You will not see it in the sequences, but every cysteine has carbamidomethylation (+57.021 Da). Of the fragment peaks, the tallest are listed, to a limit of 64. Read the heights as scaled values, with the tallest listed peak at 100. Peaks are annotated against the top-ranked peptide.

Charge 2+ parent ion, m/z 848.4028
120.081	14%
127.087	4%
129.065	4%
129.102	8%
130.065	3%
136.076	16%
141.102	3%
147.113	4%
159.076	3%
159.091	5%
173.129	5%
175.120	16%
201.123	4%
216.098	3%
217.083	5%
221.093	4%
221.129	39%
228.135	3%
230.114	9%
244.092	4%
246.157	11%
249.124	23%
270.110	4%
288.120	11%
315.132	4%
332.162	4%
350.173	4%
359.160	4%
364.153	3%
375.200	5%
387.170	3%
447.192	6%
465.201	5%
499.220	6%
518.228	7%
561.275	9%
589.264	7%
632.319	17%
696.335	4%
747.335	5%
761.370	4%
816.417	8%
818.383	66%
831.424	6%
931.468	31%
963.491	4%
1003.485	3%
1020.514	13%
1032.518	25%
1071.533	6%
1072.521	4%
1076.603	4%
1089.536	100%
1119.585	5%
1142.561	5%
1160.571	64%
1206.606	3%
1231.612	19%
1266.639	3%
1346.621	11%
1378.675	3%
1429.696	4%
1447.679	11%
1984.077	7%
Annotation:
y1 +R	175.120
y2 +A	246.157
y3 +E	375.200
y4 +W	561.275
y5 +A	632.319
y6 +E	761.370
y7 +G	818.383
y8 +I	931.468
y9 +T	1032.518
y10 +G	1089.536
y11 +A	1160.571
y12 +A	1231.612
y13 +D	1346.621
y14 +T	1447.679
b2 +TF	249.124
b3 +T	350.173
b4 +D	465.201
y10-H2O	1071.533
y10-NH3	1072.521
y11-H2O	1142.561
y14-H2O	1429.696
b3-H2O	332.162
b4-H2O	447.192
b5-H2O	518.228
b6-H2O	589.264
b8-H2O	747.335
a2	221.129
AG internal	129.065
GT internal	159.076
TD internal	217.083
AGT internal	230.114
TDA-H2O internal	270.110
TDA internal	288.120
DAAG internal	315.132
TDAA internal	359.160
FTD internal	364.153
EAW internal	387.170
imm(F)	120.081
imm(W)	159.091
Putative peptide: TFTDAAGTIGEAWEAR
Confidence: 0.99
Taxon: Enterobacter cloacae
Residues whose order the peaks leave open: T1-F2

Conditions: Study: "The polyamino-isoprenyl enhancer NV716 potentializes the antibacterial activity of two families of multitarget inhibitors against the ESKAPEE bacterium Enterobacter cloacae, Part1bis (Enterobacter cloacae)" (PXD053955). Biological source: Enterobacter cloacae. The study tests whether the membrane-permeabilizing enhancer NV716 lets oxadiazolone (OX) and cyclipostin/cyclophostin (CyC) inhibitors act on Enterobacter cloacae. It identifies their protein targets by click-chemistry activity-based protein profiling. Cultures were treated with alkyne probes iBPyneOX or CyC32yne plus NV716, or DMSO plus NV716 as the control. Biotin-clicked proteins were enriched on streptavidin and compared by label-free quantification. Sample conditions: strain: ATCC 23355; material: cell lysate; extract: streptavidin enrichment of click-labelled proteins. The proteins underwent trypsin digestion. Spectra were acquired on Q Exactive Plus. The peak lists were processed by MaxQuant, which moves fragments of known charge to their 1+ m/z.